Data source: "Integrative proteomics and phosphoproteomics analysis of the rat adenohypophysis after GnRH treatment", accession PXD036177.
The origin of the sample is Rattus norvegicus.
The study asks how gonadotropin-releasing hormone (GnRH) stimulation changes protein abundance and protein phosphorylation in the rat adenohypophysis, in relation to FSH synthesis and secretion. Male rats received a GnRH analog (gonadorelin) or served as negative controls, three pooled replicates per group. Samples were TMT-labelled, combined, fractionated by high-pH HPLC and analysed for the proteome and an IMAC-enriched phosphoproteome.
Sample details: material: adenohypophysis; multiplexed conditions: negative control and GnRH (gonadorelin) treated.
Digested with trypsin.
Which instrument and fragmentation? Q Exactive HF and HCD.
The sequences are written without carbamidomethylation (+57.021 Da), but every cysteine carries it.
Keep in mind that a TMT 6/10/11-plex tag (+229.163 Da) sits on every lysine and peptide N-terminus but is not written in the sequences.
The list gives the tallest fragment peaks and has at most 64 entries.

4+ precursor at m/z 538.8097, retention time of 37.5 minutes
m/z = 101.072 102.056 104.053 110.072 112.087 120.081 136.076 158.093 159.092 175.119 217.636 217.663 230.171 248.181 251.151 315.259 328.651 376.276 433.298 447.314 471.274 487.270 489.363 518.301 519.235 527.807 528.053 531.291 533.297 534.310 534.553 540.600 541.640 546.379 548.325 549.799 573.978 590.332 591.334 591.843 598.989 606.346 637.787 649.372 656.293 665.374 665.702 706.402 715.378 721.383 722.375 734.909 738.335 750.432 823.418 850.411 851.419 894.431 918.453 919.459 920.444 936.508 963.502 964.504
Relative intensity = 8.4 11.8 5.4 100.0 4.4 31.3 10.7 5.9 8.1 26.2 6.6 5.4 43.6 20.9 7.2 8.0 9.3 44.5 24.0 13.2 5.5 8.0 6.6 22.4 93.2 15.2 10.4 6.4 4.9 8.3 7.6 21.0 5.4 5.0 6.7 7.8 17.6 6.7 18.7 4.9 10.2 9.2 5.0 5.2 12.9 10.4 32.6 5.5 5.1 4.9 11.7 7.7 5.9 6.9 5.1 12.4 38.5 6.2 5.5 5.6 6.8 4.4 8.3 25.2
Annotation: no assignments
Match: unassigned
Observed mass: 2151.210 Da